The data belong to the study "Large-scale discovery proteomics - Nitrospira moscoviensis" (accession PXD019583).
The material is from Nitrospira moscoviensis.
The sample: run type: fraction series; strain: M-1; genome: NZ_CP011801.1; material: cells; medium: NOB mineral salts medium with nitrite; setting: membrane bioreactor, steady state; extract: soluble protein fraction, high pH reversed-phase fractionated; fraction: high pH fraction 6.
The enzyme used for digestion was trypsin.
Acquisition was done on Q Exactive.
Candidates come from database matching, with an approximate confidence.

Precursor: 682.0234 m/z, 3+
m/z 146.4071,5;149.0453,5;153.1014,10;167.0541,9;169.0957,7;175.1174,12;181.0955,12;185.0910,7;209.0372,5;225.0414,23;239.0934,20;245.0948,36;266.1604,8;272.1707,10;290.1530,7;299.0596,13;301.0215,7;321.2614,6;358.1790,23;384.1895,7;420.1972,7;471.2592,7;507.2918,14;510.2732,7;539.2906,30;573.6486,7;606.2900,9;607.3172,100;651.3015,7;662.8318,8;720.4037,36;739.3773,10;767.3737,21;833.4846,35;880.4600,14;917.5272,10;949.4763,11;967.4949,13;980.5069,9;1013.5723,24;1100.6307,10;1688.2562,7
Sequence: KHGNSSGVISPM[+15.9949]ILPAYTR (99%)
Calculated mass: 2043.0571 Da
Explained intensity: 72%
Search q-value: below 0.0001
From protein: Succinate dehydrogenase/fumarate reductase, flavoprotein subunit (sdhA or nadB, A0A0K2G833)
Residues: 506-524
Protein's organism: Nitrospira moscoviensis
Order not fixed by the main ion series: K1-H2, G3-V8, A16-T18
Labelled peaks: y1 = 175.12 | y4 = 510.27 | y5 = 607.32 | y6 = 720.40 | y7 = 833.48 | y8 = 980.51 | y9 2+ = 539.29 | b2 = 266.16 | b8 = 767.37 | b8 2+ = 384.19 | b9 = 880.46 | b10 = 967.49 | b12 2+ = 606.29 | b13 2+ = 662.83 | y9-CH4SO = 1013.57 | y9-CH4SO 2+ = 507.29 | b4-NH3 = 420.20 | b10-H2O = 949.48 | a8 = 739.38 | PA internal = 169.10 | SP internal = 185.09 | PM[+15.9949] internal = 245.09 | PM[+15.9949]I internal = 358.18 | PM[+15.9949]IL internal = 471.26